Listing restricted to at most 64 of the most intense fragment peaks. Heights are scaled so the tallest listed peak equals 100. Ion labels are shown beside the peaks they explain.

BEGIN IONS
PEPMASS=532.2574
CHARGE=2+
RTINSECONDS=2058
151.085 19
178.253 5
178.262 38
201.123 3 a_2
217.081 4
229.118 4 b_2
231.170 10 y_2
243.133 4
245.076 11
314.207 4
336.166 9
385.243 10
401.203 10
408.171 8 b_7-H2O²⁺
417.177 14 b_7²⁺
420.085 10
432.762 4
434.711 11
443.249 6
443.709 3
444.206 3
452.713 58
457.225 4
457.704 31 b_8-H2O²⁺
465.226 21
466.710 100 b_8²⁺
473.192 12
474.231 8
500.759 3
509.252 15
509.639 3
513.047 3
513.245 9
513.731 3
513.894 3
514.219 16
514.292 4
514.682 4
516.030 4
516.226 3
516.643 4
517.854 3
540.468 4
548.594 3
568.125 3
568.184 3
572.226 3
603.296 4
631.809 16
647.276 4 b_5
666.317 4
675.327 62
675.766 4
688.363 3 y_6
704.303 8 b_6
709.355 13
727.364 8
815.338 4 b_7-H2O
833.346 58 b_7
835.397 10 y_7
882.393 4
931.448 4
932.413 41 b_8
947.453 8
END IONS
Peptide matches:
1. VEM(ox)RDGEVI (0.99)
Elemental formula: C43H74N12O17S
Mass error: -1.2 ppm
Share of listed intensity explained: 39%
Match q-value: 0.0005
Protein match: Glial fibrillary acidic protein (GFAP, P14136)
Residues: 413-421
Organism: Homo sapiens
Residues whose order the peaks leave open: V1-E2, R4-D5

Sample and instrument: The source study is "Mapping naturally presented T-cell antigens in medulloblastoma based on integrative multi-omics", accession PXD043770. The sample material stems from Homo sapiens. Experimental condition: material: brain tumor tissue; clinical group: medulloblastoma; extract: HLA class I immunoprecipitation (W6/32). No digest: the peptides were measured without adding a protease. Spectra from Orbitrap Fusion Lumos, fragmentation method CID.